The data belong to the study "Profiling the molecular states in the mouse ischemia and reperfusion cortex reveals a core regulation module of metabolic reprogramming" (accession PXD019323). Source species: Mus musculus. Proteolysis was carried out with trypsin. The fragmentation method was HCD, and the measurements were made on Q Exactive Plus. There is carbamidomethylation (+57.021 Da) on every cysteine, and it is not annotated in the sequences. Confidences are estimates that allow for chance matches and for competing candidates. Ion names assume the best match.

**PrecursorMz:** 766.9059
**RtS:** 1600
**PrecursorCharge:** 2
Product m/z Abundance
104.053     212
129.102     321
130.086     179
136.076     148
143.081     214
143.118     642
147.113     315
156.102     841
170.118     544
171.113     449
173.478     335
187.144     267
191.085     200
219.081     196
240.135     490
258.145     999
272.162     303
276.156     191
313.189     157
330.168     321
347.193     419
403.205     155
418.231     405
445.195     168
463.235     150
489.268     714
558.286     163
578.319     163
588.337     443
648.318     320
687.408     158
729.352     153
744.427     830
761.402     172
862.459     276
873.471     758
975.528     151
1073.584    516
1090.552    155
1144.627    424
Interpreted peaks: 104.053 (imm M); 129.102 (y1-H2O); 130.086 (y1-NH3); 143.081 (AA internal); 143.118 (a2); 147.113 (y1); 171.113 (b2); 191.085 (SM-CO internal); 219.081 (SM internal); 240.135 (b3-H2O); 258.145 (b3); 272.162 (AK(lac) internal); 276.156 (y2); 313.189 (VAAA internal); 330.168 (y3-NH3); 347.193 (y3); 403.205 (MAK(lac) internal); 418.231 (y4); 489.268 (y5); 588.337 (y6); 687.408 (y7); 744.427 (y8); 873.471 (y9); 1073.584 (y10); 1144.627 (y11)
Call: GLSMAK(lac)EGVVAAAEK, good
Intensity explained: 71%
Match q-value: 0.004
Protein: Beta-synuclein (Sncb, Q91ZZ3)
Measured neutral mass: 1531.797 Da
Order not fixed by the main ion series: G1-L2